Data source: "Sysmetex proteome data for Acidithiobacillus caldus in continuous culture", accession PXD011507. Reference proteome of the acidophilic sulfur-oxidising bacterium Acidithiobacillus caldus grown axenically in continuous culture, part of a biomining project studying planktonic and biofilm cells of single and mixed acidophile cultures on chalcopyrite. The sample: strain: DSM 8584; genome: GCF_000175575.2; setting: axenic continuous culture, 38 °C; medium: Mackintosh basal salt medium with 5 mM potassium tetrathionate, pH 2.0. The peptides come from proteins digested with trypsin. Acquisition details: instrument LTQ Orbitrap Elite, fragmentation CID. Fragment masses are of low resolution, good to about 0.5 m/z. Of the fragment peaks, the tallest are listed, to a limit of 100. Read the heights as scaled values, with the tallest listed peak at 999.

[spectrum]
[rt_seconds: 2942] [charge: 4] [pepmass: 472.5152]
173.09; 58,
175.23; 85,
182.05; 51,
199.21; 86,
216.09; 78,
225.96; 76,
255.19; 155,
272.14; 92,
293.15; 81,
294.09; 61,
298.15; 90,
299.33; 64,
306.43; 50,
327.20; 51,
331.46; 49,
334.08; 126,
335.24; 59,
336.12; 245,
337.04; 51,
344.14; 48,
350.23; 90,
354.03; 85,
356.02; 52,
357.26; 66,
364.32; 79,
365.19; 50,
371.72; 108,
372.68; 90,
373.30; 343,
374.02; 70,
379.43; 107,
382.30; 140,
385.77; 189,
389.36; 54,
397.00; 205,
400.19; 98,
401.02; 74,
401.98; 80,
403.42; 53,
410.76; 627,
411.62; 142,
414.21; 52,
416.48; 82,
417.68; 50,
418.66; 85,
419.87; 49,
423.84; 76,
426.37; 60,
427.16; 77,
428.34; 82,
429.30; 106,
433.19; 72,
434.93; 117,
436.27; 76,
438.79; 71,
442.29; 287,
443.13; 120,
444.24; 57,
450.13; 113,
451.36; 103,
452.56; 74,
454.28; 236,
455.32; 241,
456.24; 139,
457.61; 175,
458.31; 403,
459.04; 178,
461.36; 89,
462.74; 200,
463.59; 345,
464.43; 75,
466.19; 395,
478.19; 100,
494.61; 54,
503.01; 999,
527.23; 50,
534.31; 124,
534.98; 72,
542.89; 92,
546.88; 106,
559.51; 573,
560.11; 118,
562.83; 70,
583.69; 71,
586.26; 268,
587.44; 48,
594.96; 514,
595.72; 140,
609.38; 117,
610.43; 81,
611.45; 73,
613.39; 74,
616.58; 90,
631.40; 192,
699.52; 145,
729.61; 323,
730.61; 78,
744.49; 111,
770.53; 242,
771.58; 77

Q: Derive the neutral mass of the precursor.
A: Mass (neutral) 1886.032 Da, computed as (m/z − 1.00728) × 4.

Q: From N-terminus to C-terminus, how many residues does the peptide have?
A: The peptide is 19 residues long.

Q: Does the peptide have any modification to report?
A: Modifications to report: none.

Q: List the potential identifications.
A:
1. ATKVDALAIAIGTSHGAYK - firm, 99%

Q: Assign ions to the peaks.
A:
ion	m/z
b2+	173.09
y11+++	373.30
b4-H2O+ or y7++	382.30
b8++	385.77
b4+	400.19
y8++	410.76
b9++	442.29
y14+++ or y9-H2O++	458.31
y10++	503.01
b11++	534.31
y11++	559.51
y12++	594.96
b7+	699.52
y15++	744.49
b8+	770.53
b8+ 13C	771.58

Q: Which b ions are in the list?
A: b2, b4, b7, b8, b9 and b11.

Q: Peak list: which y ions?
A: y8, y10, y11, y12 and y15.